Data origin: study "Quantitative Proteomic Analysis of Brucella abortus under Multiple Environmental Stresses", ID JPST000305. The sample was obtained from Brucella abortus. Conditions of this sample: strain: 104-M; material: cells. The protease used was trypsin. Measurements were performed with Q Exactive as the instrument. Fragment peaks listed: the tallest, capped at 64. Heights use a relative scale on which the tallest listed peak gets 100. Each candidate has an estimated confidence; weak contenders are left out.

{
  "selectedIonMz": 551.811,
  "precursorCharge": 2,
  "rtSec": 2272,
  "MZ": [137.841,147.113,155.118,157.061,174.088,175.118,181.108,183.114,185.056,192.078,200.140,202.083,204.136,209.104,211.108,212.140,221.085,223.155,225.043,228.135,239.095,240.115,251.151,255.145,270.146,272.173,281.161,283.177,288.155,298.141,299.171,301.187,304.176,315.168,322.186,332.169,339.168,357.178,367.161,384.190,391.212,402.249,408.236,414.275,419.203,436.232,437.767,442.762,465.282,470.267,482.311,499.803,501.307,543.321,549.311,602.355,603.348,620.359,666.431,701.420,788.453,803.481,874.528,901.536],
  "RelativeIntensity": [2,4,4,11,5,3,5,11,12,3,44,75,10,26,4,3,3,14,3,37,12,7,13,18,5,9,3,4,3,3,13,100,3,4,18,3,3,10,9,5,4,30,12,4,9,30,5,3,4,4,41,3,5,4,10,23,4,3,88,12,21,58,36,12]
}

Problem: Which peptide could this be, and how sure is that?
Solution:
1. SNLSVTSLPGK (99%)

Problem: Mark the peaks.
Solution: 147.113 = y1 | 204.136 = y2 | 301.187 = y3 | 414.275 = y4 | 501.307 = y5 | 251.151 = y5++ | 602.355 = y6 | 701.420 = y7 | 788.453 = y8 | 901.536 = y9 | 202.083 = b2 | 315.168 = b3 | 283.177 = y3-H2O | 442.762 = y9-NH3++ | 185.056 = b2-NH3 | 298.141 = b3-NH3 | 384.190 = b4-H2O | 174.088 = a2 | 270.146 = internal SVT-H2O | 288.155 = internal SVT
Apparently also in the isolation window: NLAHIAPLPR, 2+, precursor 551.33. Ions: 175.118 = y1 | 228.135 = b2 | 272.173 = y2 | 299.171 = b3 | 436.232 = b4 | 482.311 = y4 | 666.431 = y6 | 874.528 = y8